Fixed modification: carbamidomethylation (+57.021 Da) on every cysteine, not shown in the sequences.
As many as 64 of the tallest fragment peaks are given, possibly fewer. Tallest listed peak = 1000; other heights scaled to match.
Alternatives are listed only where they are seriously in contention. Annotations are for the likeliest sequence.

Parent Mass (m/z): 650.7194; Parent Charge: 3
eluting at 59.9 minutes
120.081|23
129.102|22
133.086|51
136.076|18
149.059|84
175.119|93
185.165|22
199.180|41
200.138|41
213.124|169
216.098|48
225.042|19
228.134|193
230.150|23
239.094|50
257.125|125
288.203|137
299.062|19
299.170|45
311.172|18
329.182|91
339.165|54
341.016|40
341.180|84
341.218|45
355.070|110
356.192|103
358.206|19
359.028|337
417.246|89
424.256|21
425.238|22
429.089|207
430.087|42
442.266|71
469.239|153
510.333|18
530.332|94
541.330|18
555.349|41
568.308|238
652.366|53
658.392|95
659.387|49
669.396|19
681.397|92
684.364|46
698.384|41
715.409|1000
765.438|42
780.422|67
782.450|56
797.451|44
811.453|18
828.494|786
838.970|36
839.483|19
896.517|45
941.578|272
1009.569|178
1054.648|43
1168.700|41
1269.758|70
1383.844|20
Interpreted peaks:
y_1+ 175.12
VQ-CO internal 200.14
b_2+ 213.12
TN internal 216.10
VQ internal 228.13
QQ internal 257.13
y_2+ 288.20
IGQ internal 299.17
ITN-H2O internal 311.17
ITN internal 329.18
b_3+ 341.18
QVI internal 341.22
VQQ internal 356.19
y_6++ 358.21
y_3+ 417.25
QVIT internal 442.27
b_4+ 469.24
y_4+ 530.33
b_5+ 568.31
y_5+ 658.39
b_6+ 681.40
y_6-NH3+ 698.38
y_6+ 715.41
b_7+ 782.45
y_7-NH3+ 811.45
y_7+ 828.49
y_8+ 941.58
b_9+ 1009.57
y_9+ 1054.65
y_10+ 1168.70
y_11+ 1269.76
Ranked matches:
1. (+42.01)-AVQQVITNLLIGQIELR [high, 99%]
Formula: C87H152N24O26
Matched intensity: 73%
Backbone bonds with an ion: 15 of 16
Protein: Fanconi anemia group M protein (FANCM, Q8IYD8)
Protein positions: 254-270
Measured neutral mass: 1949.136 Da
Order not shown by the fragments: A1-V2

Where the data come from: The biological source of the sample is Homo sapiens. For digestion, trypsin was used. MS2 fragmentation method: HCD.